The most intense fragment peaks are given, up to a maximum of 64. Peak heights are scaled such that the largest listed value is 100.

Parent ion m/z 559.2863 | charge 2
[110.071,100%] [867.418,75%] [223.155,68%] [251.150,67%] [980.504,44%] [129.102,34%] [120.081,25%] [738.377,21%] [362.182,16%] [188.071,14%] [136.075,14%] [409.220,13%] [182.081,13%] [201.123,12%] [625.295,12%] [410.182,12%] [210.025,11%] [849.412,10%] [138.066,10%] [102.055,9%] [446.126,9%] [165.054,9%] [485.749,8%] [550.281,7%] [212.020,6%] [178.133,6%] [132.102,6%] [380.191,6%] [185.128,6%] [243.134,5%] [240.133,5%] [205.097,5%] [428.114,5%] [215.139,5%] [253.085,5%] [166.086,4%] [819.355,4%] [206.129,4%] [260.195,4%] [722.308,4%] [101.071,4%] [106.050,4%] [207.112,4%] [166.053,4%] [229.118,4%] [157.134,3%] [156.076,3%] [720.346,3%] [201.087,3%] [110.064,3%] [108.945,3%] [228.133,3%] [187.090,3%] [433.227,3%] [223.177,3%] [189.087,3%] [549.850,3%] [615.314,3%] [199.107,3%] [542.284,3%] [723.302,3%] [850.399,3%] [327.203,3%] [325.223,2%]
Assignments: 102.055 (Imm-E); 110.071 (Imm-H); 120.081 (Imm-F); 166.086 (y1); 215.139 (internal IT); 223.155 (a2); 243.134 (internal LE); 251.150 (b2); 362.182 (b3-18); 380.191 (b3); 409.220 (y3); 433.227 (b7^2+); 550.281 (precursor-18^2+); 625.295 (y5); 738.377 (y6); 849.412 (y7-18); 850.399 (y7-17); 867.418 (y7); 980.504 (y8)
Peptide candidates:
#1 HLEITDRSF | 99%
Modified residues: none; Calculated monoisotopic mass: 1116.5564 Da; Backbone bonds with an ion: 7 of 8; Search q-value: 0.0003; Observed mass: 1116.558 Da; Order taken from the database: T5-D6

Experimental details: The sample originates from Homo sapiens. Recorded for this sample: material: prefrontal cortex, sarkosyl-insoluble filament extract; clinical group: FTLD-TDP type C; extract: sarkosyl-insoluble, chymotrypsin digest; fraction: 1. Protease used: chymotrypsin. The mass spectrometer used was Q Exactive Plus, with HCD as the fragmentation method.